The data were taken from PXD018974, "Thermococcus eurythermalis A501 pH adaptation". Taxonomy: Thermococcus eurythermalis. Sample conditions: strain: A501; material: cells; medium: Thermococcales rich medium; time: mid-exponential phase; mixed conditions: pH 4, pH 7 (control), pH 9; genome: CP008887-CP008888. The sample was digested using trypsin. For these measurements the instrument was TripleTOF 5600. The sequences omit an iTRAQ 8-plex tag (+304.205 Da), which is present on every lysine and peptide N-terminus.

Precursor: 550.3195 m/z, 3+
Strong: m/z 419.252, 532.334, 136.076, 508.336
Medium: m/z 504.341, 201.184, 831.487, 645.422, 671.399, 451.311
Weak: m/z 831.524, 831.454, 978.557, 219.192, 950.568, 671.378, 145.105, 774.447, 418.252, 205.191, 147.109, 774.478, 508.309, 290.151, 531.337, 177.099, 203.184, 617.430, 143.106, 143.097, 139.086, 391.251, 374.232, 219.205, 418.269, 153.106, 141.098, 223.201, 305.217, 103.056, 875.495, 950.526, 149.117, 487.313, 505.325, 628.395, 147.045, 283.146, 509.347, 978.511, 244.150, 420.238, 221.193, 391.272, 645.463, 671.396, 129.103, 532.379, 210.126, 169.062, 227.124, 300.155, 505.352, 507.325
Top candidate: NLLEGFYGK
Match confidence: firm
Elemental formula: C63[13C]14H121N17[15N]2O20
Monoisotopic mass: 1647.9446 Da
Precursor error: -4.8 ppm
Share of listed intensity explained: 64%
Bonds covered: 8 of 8
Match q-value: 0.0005
Species: Thermococcus eurythermalis
Precursor neutral mass: 1647.937 Da
Peak labels:
| m/z | ion |
|---|---|
| 136.076 | Y immonium |
| 300.155 | internal-LEG |
| 305.217 | whole tag |
| 391.251 | a1 |
| 419.252 | b1 |
| 451.311 | y1 |
| 504.341 | a2 |
| 505.352 | a2 M+1 |
| 508.336 | y2 |
| 509.347 | y2 M+1 |
| 532.334 | b2 |
| 617.430 | a3 |
| 628.395 | b3-NH3 |
| 645.422 | b3 |
| 671.399 | y3 |
| 774.478 | b4 |
| 831.487 | b5 |
| 875.495 | y5 |
| 950.568 | a6 |
| 978.557 | b6 |